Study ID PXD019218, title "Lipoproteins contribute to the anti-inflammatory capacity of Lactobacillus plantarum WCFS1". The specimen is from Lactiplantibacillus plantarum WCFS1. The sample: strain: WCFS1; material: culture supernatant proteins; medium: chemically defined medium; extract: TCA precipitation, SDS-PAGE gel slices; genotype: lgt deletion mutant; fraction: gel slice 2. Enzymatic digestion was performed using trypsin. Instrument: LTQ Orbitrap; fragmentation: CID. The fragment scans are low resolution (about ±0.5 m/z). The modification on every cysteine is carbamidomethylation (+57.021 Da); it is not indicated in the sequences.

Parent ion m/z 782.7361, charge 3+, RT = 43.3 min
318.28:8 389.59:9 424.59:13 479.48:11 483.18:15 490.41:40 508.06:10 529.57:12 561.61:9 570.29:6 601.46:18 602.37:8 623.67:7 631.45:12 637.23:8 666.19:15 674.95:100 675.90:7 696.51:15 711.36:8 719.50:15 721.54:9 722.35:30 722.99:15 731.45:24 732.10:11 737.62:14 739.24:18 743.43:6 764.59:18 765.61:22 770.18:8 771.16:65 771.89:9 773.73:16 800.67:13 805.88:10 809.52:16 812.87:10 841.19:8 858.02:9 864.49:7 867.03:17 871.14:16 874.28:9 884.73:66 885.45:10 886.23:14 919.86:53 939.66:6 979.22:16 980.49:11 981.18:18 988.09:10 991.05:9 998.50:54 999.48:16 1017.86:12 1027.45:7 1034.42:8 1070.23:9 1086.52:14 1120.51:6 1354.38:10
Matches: {"(pyro)-QLM(ox)NDQGVIPIYQQASATLTR": "99%"}
Mods: cyclisation to pyroglutamate on the N-terminus and oxidation on M3 | Molecular formula: C101H164N28O34S | Backbone bonds with an ion: 10 of 20 | Protein match: Oligopeptide ABC transporter, substrate binding protein (oppA, F9UN51) | Protein positions: 504-524 | Species: Lactiplantibacillus plantarum | Observed mass: 2345.186 Da
Interpreted peaks: 490.41 y(4); 719.50 y(7); 424.59 y(8)²⁺; 570.29 y(10)²⁺; 674.95 y(12)²⁺; 731.45 y(13)²⁺; 809.52 y(15)²⁺; 988.09 y(18)²⁺; 601.46 b(5); 885.45 b(8); 998.50 b(9); 1086.52 b(20)²⁺; 631.45 y(6)-NH3; 1120.51 y(10)-H2O; 864.49 y(16)-H2O²⁺; 711.36 b(6)-H2O; 980.49 b(9)-H2O; 841.19 b(15)-H2O²⁺; 884.73 b(16)-H2O²⁺; 919.86 b(17)-H2O²⁺; 561.61 y(5) or y(10)-NH3²⁺; 602.37 b(5) isotope; 999.48 b(9) isotope